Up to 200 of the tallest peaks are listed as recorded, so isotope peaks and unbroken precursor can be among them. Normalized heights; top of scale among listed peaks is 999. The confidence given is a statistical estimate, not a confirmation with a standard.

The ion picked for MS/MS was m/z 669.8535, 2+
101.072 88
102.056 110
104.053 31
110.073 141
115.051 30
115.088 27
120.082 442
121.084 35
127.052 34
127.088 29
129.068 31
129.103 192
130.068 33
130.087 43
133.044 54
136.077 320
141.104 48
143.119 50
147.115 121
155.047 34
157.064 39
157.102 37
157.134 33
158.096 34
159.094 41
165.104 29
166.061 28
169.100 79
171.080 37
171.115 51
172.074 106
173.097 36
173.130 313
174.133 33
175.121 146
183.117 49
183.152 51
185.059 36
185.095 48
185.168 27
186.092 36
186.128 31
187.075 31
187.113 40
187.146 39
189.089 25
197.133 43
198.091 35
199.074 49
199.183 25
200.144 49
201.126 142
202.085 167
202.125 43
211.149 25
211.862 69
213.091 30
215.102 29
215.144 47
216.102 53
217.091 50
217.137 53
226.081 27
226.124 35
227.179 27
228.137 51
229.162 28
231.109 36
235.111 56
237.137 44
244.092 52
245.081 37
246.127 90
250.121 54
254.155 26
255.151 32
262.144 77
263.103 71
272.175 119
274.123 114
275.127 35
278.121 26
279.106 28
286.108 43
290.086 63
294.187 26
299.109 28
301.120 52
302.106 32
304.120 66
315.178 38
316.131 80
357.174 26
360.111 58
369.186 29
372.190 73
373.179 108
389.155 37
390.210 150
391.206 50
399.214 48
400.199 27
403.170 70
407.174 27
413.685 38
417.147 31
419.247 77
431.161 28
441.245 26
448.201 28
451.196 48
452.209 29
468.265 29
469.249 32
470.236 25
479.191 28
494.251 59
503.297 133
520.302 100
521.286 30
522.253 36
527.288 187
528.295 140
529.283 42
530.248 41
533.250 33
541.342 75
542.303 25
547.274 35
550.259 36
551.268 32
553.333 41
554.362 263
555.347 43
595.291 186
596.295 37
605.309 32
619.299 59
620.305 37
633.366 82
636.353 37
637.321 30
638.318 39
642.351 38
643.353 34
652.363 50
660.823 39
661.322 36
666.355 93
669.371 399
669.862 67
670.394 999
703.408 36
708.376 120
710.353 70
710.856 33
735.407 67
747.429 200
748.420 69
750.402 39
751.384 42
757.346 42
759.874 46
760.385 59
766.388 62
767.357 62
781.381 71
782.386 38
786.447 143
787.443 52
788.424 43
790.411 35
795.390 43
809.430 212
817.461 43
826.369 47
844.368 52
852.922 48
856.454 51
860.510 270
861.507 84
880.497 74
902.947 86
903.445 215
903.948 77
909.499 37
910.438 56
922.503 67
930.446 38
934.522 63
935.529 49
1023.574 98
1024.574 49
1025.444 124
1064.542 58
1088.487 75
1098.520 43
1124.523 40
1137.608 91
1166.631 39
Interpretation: SNNYLNLTFPR, firm
Monoisotopic mass: 1337.6728 Da; Mass error: +14.7 ppm; Bonds covered: 8 of 10; Protein's organism: Homo sapiens; Neutral mass: 1337.692 Da; Termini: one end was not made by the enzyme; Order not shown by the fragments: S1-N2, N6-L7
Assignments: 120.082: imm. F; 121.084: imm. F 13C; 136.077: imm. Y; 158.096: y1-NH3; 175.121: y1; 185.059: b2-NH3; 202.085: b2; 255.151: y2-NH3; 272.175: y2; 316.131: b3; 419.247: y3; 451.196: a4; 479.191: b4; 520.302: y4; 747.429: y6; 860.510: y7; 861.507: y7 13C; 903.445: b8-NH3; 1023.574: y8; 1024.574: y8 13C; 1137.608: y9

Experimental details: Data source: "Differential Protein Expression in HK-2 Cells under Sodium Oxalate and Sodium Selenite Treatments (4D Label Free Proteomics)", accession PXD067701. This sample is of Homo sapiens origin. Recorded for this sample: strain: HK-2; material: cells; treatment: sodium oxalate. The peptides come from proteins digested with trypsin. Instrument = Q Exactive; fragmentation = HCD.